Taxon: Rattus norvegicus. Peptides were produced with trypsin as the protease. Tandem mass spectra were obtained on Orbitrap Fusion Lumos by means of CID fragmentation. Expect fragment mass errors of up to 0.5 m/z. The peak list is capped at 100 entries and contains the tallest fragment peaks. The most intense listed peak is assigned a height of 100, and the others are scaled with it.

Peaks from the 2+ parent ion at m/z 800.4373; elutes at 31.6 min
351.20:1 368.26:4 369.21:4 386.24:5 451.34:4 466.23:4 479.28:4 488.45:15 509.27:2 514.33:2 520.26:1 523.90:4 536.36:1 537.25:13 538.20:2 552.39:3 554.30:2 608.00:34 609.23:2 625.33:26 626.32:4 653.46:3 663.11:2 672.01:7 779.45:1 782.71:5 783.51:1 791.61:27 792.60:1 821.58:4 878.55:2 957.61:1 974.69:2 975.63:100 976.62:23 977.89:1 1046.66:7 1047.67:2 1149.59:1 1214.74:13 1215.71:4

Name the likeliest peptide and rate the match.
QEQPAAPGPATTK(+304.21) [almost certain, 99%]

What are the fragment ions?
368.26 (b3-H2O), 386.24 (b3), 451.34 (y1), 466.23 (b4-NH3), 479.28 (y7-H2O++), 488.45 (y7++), 523.90 (y8++), 537.25 (b5-NH3), 538.20 (b5-NH3 13C), 552.39 (y2), 554.30 (b5), 608.00 (y10++), 625.33 (b6), 626.32 (b6 13C), 653.46 (y3), 663.11 (y11-H2O++), 672.01 (y11++), 779.45 (b8), 791.61 (parent-H2O++), 821.58 (y5), 878.55 (y6), 957.61 (y7-H2O), 975.63 (y7), 976.62 (y7 13C), 1046.66 (y8), 1047.67 (y8 13C), 1149.59 (b12), 1214.74 (y10), 1215.71 (y10 13C)

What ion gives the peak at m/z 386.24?
m/z 386.24 is b3: the first 3 residues (QEQ), charge 1+.

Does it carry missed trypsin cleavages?
No missed sites.